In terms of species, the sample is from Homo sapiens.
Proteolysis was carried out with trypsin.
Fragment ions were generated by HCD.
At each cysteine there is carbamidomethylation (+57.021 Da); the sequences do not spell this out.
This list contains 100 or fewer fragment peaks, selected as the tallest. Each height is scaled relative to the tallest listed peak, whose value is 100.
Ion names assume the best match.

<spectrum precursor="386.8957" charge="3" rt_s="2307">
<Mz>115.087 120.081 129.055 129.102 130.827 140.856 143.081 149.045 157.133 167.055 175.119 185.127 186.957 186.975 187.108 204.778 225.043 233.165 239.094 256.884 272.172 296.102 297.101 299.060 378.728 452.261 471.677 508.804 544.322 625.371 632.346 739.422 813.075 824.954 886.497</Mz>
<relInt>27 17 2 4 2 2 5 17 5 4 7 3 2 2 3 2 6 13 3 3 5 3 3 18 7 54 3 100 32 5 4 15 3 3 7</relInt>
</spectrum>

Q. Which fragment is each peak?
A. y1 175.12, y2 272.17, y6++ 378.73, y7++ 452.26, y8++ 508.80, y9++ 544.32, b2 143.08, y6-NH3 739.42, y7-NH3 886.50, a2 115.09, int(AL-CO) 157.13, int(AL) 185.13, imm. F 120.08

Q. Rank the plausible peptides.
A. AALFNTRIPR [0.99]

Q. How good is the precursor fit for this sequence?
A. Calculated m/z 386.8963 implies an error of -1.4 ppm.

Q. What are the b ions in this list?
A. b2.

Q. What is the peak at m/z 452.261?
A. m/z 452.261 is due to y7++, that is, the last 7 residues (FNTRIPR), charge 2+.